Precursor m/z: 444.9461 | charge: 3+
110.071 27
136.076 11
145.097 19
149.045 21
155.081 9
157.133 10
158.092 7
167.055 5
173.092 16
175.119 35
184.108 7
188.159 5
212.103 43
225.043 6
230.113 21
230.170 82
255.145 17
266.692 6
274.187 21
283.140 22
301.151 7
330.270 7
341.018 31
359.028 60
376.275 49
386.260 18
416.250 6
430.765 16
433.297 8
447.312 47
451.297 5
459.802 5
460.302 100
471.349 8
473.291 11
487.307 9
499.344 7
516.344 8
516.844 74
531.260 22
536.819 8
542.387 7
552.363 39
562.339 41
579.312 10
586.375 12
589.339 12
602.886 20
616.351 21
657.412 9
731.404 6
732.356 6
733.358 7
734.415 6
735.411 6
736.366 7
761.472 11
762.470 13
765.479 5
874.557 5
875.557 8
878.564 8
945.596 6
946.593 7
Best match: GATAIK[TMT6plex]DAK[TMT6plex]
Match probability: 0.99
Mods: a TMT 6/10/11-plex tag on K6 and a TMT 6/10/11-plex tag on K9; Elemental formula: C53[13C]8H107N13[15N]2O17; Cleavages seen: 7 of 8; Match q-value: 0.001; Protein's organism: Mus musculus
Labelled peaks:
110.071 27 n/a
136.076 11 n/a
145.097 19 internal AT-CO
149.045 21 n/a
155.081 9 internal AT-H2O
157.133 10 n/a
158.092 7 n/a
167.055 5 n/a
173.092 16 internal AT
175.119 35 n/a
184.108 7 n/a
188.159 5 n/a
212.103 43 b3-H2O
225.043 6 n/a
230.113 21 b3
230.170 82 intact tag
255.145 17 n/a
266.692 6 n/a
274.187 21 n/a
283.140 22 b4-H2O
301.151 7 b4
330.270 7 n/a
341.018 31 n/a
359.028 60 n/a
376.275 49 y1
386.260 18 n/a
416.250 6 n/a
430.765 16 n/a
433.297 8 n/a
447.312 47 y2
451.297 5 y4-H2O²⁺
459.802 5 n/a
460.302 100 y4²⁺
471.349 8 internal IK[TMT6plex]
473.291 11 internal K[TMT6plex]D
487.307 9 n/a
499.344 7 n/a
516.344 8 n/a
516.844 74 y5²⁺
531.260 22 n/a
536.819 8 n/a
542.387 7 internal AIK[TMT6plex]
552.363 39 y6²⁺
562.339 41 y3
579.312 10 n/a
586.375 12 internal IK[TMT6plex]D
589.339 12 n/a
602.886 20 y7²⁺
616.351 21 n/a
657.412 9 internal AIK[TMT6plex]D
731.404 6 n/a
732.356 6 n/a
733.358 7 n/a
734.415 6 n/a
735.411 6 n/a
736.366 7 n/a
761.472 11 n/a
762.470 13 n/a
765.479 5 n/a
874.557 5 n/a
875.557 8 n/a
878.564 8 n/a
945.596 6 n/a
946.593 7 n/a

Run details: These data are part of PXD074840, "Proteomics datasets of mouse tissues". organism=Mus musculus. Sample details: strain: C57BL/6N; sex: male and female mixed in TMT set. Protease: trypsin. Fragment spectra were generated by HCD and measured on Orbitrap Exploris 240.